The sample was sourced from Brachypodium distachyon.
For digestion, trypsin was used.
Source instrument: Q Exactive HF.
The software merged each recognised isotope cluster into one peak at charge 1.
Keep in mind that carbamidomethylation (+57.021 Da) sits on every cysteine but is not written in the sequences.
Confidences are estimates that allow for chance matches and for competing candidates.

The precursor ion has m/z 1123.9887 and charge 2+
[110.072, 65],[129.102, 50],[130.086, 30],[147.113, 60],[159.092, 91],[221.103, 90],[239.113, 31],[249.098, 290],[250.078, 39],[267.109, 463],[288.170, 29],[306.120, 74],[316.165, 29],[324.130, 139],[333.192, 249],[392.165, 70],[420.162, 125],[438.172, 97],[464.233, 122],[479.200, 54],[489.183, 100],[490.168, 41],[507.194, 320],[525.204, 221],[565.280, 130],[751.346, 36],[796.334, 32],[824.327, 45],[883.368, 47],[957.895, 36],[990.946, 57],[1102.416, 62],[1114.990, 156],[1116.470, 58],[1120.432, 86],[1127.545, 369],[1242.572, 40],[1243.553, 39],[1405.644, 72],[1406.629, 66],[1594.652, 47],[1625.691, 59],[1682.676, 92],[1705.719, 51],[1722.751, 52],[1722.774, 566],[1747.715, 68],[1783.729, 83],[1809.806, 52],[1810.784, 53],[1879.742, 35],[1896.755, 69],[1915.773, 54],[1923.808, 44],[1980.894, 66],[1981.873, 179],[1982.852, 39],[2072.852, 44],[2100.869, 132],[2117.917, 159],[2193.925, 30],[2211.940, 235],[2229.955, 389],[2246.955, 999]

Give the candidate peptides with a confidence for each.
{"EHGNSPGYYDGRYWTMWK": "firm"}

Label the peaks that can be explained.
[(110.072, "Imm-H"), (129.102, "y1-H2O"), (130.086, "y1-NH3"), (147.113, "y1"), (159.092, "Imm-W"), (239.113, "a2"), (249.098, "b2-H2O"), (267.109, "b2"), (306.120, "b3-H2O"), (316.165, "y2-NH3"), (324.130, "b3"), (333.192, "y2"), (420.162, "b4-H2O"), (438.172, "b4"), (464.233, "y3"), (507.194, "b5-H2O"), (525.204, "b5"), (565.280, "y4"), (824.327, "b8-H2O"), (883.368, "b15-H2O++"), (957.895, "b16++"), (990.946, "y16++"), (1102.416, "b10-H2O"), (1114.990, "parent-H2O++"), (1120.432, "b10"), (1127.545, "y8"), (1242.572, "y9"), (1405.644, "y10"), (1722.774, "y13"), (1783.729, "b15"), (1809.806, "y14"), (2100.869, "b17"), (2117.917, "y17"), (2246.955, "parent")]